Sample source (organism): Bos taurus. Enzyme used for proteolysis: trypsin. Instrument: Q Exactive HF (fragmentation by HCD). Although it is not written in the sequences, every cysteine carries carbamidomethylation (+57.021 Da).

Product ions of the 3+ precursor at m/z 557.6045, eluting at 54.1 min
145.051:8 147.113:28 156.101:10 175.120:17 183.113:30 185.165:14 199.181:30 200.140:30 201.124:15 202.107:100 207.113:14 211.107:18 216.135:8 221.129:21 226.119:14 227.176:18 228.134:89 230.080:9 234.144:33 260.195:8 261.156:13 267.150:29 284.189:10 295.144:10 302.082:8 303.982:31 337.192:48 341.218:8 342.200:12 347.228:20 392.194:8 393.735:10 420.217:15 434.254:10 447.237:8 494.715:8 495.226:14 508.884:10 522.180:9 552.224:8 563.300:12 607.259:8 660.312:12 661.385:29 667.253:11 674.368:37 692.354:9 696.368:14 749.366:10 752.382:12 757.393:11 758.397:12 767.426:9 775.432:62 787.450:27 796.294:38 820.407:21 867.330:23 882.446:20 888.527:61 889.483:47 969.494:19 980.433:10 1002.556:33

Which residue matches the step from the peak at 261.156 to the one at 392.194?
The step is 131.038; methionine (M) has residue mass 131.040 and matches it.

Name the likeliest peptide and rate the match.
QVVHLNLAEDCMNK
Estimated confidence: 0.99
Could also be: n/a

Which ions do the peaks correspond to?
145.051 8 unknown
147.113 28 y1
156.101 10 unknown
175.120 17 unknown
183.113 30 unknown
185.165 14 unknown
199.181 30 unknown
200.140 30 a2
201.124 15 unknown
202.107 100 unknown
207.113 14 unknown
211.107 18 b2-17
216.135 8 unknown
221.129 21 unknown
226.119 14 unknown
227.176 18 unknown
228.134 89 b2
230.080 9 unknown
234.144 33 unknown
260.195 8 unknown
261.156 13 y2
267.150 29 unknown
284.189 10 unknown
295.144 10 unknown
302.082 8 unknown
303.982 31 unknown
337.192 48 b6-18^2
341.218 8 unknown
342.200 12 unknown
347.228 20 unknown
392.194 8 y3
393.735 10 b7-18^2
420.217 15 unknown
434.254 10 unknown
447.237 8 b4-17
494.715 8 unknown
495.226 14 unknown
508.884 10 unknown
522.180 9 unknown
552.224 8 y4
563.300 12 unknown
607.259 8 unknown
660.312 12 unknown
661.385 29 unknown
667.253 11 y5
674.368 37 b6-17
692.354 9 unknown
696.368 14 unknown
749.366 10 unknown
752.382 12 unknown
757.393 11 unknown
758.397 12 unknown
767.426 9 unknown
775.432 62 unknown
787.450 27 b7-17
796.294 38 y6
820.407 21 unknown
867.330 23 y7
882.446 20 unknown
888.527 61 unknown
889.483 47 unknown
969.494 19 unknown
980.433 10 unknown
1002.556 33 unknown
Further peaks fit a co-eluting peptide: LNLNNTVLSK (2+, m/z 558.32): y2 234.144, b3 341.218, y3 347.228, y6 661.385, y7 775.432, y9 1002.556